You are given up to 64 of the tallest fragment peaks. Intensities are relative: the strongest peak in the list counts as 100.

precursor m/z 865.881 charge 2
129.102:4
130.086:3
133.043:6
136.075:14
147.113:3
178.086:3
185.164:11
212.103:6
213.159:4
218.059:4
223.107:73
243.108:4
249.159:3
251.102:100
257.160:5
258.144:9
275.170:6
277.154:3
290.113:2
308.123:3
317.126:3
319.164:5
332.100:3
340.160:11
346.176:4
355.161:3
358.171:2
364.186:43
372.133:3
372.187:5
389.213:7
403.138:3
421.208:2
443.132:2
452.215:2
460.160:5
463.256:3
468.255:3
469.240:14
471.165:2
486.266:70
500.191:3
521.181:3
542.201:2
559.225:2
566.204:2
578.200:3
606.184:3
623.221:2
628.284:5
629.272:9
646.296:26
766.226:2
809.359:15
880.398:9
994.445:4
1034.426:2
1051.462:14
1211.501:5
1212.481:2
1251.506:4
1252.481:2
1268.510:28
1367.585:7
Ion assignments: y1+ +K = 147.11; y2+ +Q = 275.17; y3+ +N = 389.21; y4+ +P = 486.27; y5+ +C(+57.02) = 646.30; y6+ +Y = 809.36; y7+ +A = 880.40; y8+ +N = 994.45; y9+ +G = 1051.46; y10+ +C(+57.02) = 1211.50; y11+ +G = 1268.51; y12+ +V = 1367.59; b2+ +SY = 251.10; b3+ +L = 364.19; b4+ +V = 463.26; y1-H2O+ = 129.10; y1-NH3+ = 130.09; y2-H2O+ = 257.16; y2-NH3+ = 258.14; y3-NH3+ = 372.19; y4-H2O+ = 468.26; y4-NH3+ = 469.24; y5-NH3+ = 629.27; y9-NH3+ = 1034.43; b3-H2O+ = 346.18; a2+ = 223.11; LV-CO internal = 185.16; PN internal = 212.10; LV internal = 213.16; GC(+57.02) internal = 218.06; NQ internal = 243.11; YL-CO internal = 249.16; YL internal = 277.15; VGC(+57.02) internal = 317.13; C(+57.02)GN internal = 332.10; PNQ internal = 340.16; C(+57.02)PN internal = 372.13; C(+57.02)GNA internal = 403.14; C(+57.02)PNQ internal = 500.19; immonium C(cam) = 133.04; immonium Y = 136.08
Best candidate: SYLVGC(+57.02)GNAYC(+57.02)PNQK
Confidence in the match: 99%
Modifications: carbamidomethylation on C6 and carbamidomethylation on C11
Monoisotopic mass: 1729.7552 Da
Matched intensity: 90%
Source protein: Cysteine-rich secretory protein 3 (CRISP3, P54108)
Location: 147-161
Measured neutral mass: 1729.747 Da
Cleavage: one end was not made by the enzyme

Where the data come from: Species in the dataset: Mycobacterium tuberculosis and Homo sapiens. The sample: extract: FASP tryptic digest. The digesting enzyme was trypsin. The spectra come from Q Exactive, and fragmentation was by HCD.